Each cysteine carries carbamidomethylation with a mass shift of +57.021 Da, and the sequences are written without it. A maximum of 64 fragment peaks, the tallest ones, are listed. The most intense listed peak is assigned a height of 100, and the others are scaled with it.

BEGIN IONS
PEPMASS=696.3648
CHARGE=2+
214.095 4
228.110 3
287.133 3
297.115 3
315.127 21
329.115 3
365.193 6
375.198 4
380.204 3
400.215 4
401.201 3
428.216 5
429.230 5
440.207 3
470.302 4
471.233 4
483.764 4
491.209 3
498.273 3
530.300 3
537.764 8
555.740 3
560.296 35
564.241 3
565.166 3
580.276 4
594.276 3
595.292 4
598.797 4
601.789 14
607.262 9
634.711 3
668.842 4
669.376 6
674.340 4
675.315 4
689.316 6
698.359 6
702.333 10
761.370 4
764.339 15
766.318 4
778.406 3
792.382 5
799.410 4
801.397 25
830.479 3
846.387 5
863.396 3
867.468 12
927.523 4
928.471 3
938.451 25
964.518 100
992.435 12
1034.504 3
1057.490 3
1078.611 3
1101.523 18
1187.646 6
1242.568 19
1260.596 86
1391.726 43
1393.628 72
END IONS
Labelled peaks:
| m/z | ion |
|---|---|
| 560.296 | y5 |
| 867.468 | y8 |
| 964.518 | y9 |
| 315.127 | b3 |
| 428.216 | b4 |
| 530.300 | y10-H2O++ |
| 1187.646 | y11-H2O |
| 297.115 | b3-H2O |
| 287.133 | a3 |
| 400.215 | a4 |
| 1391.726 | precursor |
Peptide: GEQLPGLHPQSTK
Chance of being right: 90%
Alternative assignments: none
Modified residues: none
Explained intensity: 33%
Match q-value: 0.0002
Observed mass: 1390.715 Da

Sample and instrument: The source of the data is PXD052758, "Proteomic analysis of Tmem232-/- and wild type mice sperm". Organism of origin: Mus musculus. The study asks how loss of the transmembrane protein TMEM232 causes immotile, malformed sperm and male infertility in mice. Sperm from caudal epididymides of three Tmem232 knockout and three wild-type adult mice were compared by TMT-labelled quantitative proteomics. The proteins had been digested by trypsin. Spectrometer: timsTOF Pro. Where isotope peaks gave a fragment's charge, it was converted to its singly charged m/z.